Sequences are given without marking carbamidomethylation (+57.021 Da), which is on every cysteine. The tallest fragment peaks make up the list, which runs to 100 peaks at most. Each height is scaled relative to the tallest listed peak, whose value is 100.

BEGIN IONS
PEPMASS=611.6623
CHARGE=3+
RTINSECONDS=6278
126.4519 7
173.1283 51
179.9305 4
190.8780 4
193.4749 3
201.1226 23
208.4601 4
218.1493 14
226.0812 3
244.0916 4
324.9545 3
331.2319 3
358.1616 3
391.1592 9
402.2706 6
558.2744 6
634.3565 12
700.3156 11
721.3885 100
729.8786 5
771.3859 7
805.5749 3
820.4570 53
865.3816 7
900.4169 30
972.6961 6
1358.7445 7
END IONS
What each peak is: 173.13: a2, 201.12: b2, 218.15: y2, 226.08: int NE-H2O, 244.09: int NE, 331.23: y3, 358.16: int IED, 402.27: y4, 558.27: b5, 634.36: y6, 721.39: y7, 771.39: b7, 820.46: y8
Match: SLIEDVNELVSTMAIAK
Conf.: firm
Modified residues: none; Error: +2.7 ppm; Cleavages seen: 9 of 16; Source protein: histidine kinase (SMACR_02513, A0A8S8ZRS0); Residues: 814-830; Organism: Sordaria macrospora

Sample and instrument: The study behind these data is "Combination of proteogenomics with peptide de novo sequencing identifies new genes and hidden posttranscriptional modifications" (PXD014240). The biological material was derived from Sordaria macrospora. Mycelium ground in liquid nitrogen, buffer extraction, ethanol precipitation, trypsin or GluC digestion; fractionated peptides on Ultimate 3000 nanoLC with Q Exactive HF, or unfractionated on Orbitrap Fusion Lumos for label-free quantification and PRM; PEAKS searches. Sample details: strain: R19027 (wild type); genotype: wild type; genome: PRJNA391581; material: mycelium; time: 7 days; medium: BMM liquid medium; method: trypsin digestion, pH 8. Proteolytic enzyme: trypsin.